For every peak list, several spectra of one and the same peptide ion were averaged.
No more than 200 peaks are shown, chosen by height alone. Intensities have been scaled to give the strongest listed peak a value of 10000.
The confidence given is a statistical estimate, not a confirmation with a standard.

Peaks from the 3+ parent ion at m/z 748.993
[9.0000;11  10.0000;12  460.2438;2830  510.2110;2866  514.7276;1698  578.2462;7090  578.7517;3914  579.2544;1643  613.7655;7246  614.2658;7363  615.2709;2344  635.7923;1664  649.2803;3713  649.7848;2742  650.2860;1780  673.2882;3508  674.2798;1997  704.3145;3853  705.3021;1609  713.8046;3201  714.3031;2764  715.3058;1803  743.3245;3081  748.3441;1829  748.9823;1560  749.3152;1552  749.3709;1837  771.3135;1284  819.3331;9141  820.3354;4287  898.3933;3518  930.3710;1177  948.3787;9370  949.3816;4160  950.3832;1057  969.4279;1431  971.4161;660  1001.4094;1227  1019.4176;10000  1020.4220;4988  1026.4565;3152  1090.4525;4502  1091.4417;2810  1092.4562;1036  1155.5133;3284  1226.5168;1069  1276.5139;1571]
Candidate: YLHDGSPQAGEAAEDDEDIGR
Match probability: 0.99
Could also be: none
Modifications: none
Matched intensity: 90%
Bonds covered: 10 of 20
Order not fixed by the main ion series: Y1-S6, P7-Q8, D16-E17, D18-R21
Fragment annotation: [(460.2438, "y_4"), (704.3145, "y_6"), (819.3331, "y_7"), (948.3787, "y_8"), (1019.4176, "y_9"), (510.2110, "y_9^2"), (1090.4525, "y_10"), (1276.5139, "y_12"), (674.2798, "y_13^2"), (673.2882, "b_6"), (898.3933, "b_8"), (969.4279, "b_9"), (1026.4565, "b_10"), (1155.5133, "b_11"), (578.2462, "b_11^2"), (1226.5168, "b_12"), (613.7655, "b_12^2"), (649.2803, "b_13^2"), (713.8046, "b_14^2"), (771.3135, "b_15^2"), (930.3710, "y_8-H2O"), (1001.4094, "y_9-H2O"), (705.3021, "b_14-NH3^2"), (748.9823, "precursor^3"), (578.7517, "b_11^2+i"), (579.2544, "b_11^2+2i"), (614.2658, "b_12^2+i"), (649.7848, "b_13^2+i"), (650.2860, "b_13^2+2i"), (714.3031, "b_14^2+i"), (749.3152, "precursor^3+i"), (820.3354, "y_7+i"), (949.3816, "y_8+i"), (950.3832, "y_8+2i"), (1020.4220, "y_9+i"), (1091.4417, "y_10+i"), (1092.4562, "y_10+2i")]

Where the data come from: Source organism: Zea mays. The experiment used CID for fragmentation.